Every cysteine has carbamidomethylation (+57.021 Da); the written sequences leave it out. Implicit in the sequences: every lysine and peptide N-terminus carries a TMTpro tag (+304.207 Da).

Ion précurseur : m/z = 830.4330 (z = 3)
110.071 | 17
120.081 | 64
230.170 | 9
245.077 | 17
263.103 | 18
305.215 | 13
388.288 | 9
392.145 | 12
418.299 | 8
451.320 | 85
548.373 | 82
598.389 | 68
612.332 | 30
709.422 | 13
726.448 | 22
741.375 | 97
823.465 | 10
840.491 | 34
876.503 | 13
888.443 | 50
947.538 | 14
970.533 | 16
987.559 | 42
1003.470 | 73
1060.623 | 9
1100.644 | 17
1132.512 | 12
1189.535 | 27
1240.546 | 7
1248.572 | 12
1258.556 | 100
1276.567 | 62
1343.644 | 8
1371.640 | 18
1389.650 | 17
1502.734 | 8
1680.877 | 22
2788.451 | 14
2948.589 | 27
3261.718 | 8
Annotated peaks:
mz,ion
451.320,y1 +K
598.389,y2 +F
726.448,y3 +Q
840.491,y4 +N
987.559,y5 +F
1100.644,y6 +I
612.332,b3 +SGY
741.375,b4 +E
888.443,b5 +F
1003.470,b6 +D
1132.512,b7 +E
1189.535,b8 +G
1276.567,b9 +S
1389.650,b10 +I
1502.734,b11 +I
709.422,y3-NH3
823.465,y4-NH3
970.533,y5-NH3
1258.556,b9-H2O
1371.640,b10-H2O
1248.572,a9
245.077,int DE
263.103,int FD
392.145,int EFD
120.081,imm(F)
305.215,whole tag
Candidate sequences: {"SGYEFDEGSIIFNQFK": 0.99}
Mods: only the fixed ones; Elemental formula: C103[13C]14H171N21[15N]4O34; Calculated monoisotopic mass: 2488.2771 Da; Cleavages seen: 13 of 15; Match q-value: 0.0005; Observed mass: 2488.277 Da; Peptide ends: one end was not made by the enzyme; Order not fixed by the main ion series: S1-Y3

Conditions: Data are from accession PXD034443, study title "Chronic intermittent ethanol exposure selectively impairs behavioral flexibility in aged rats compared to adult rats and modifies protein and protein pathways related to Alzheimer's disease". The sample comes from Rattus norvegicus. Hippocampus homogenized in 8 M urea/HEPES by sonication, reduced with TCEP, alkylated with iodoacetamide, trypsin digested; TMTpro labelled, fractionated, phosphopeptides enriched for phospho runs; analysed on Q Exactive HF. Recorded for this sample: material: hippocampus; time: aged (70 weeks old at start); tmt mix: ethanol gavage and water gavage rats; fraction: 3. Protein digestion was performed with trypsin. The measurements were made on Q Exactive HF.